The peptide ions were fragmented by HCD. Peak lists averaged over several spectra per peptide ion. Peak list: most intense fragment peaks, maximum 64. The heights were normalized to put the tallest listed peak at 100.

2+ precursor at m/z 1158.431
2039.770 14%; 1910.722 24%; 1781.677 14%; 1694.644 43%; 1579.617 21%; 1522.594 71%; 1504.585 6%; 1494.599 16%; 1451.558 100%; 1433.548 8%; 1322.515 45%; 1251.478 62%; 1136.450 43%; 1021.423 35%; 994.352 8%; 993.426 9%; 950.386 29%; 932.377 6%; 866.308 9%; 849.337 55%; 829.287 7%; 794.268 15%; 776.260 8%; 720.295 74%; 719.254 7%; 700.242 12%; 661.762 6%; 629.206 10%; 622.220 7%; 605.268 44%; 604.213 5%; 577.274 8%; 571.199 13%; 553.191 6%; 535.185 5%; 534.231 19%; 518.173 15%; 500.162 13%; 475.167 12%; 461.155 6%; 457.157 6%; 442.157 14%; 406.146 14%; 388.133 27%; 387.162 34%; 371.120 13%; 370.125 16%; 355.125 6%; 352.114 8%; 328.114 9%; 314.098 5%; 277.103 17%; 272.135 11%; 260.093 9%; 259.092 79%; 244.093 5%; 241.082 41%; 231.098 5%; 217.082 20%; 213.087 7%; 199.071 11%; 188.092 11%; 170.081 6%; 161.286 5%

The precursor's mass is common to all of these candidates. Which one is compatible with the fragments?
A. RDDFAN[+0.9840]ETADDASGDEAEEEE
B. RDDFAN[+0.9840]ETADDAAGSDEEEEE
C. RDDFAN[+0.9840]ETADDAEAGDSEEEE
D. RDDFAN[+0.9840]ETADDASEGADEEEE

C, sequence RDDFAN[+0.9840]ETADDAEAGDSEEEE. b and y ions matched in the spectrum: 19 for A, 20 for B, 25 for C and 19 for D.

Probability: 0.99
Peak identities:
m/z 1451.558: b13
m/z 259.092: y2-H2O
m/z 720.295: b6
m/z 1522.594: b14
m/z 1251.478: b11
m/z 849.337: b7
m/z 1322.515: b12
m/z 605.268: b5
m/z 1136.450: b10
m/z 1694.644: b16
m/z 1021.423: b9
m/z 387.162: b3
m/z 950.386: b8
m/z 388.133: y3-H2O
m/z 1910.722: b18
m/z 1579.617: b15
m/z 217.082: internal SE
m/z 534.231: b4
m/z 277.103: y2
m/z 1494.599: a14
m/z 794.268: y7
m/z 406.146: y3
m/z 2039.770: b19
m/z 1781.677: b17
m/z 475.167: internal SEEE
m/z 199.071: internal SE-H2O
m/z 272.135: b2
m/z 993.426: a9
m/z 260.093: internal GDS
m/z 1433.548: b13-H2O
m/z 577.274: a5
m/z 994.352: y9
m/z 776.260: y7-H2O
m/z 213.087: internal ET-H2O
m/z 622.220: y5
m/z 1504.585: b14-H2O
m/z 461.155: internal DSEE
m/z 661.762: b12++
m/z 932.377: b8-H2O
m/z 604.213: y5-H2O
m/z 231.098: internal ET
m/z 535.185: y4
m/z 244.093: internal AGD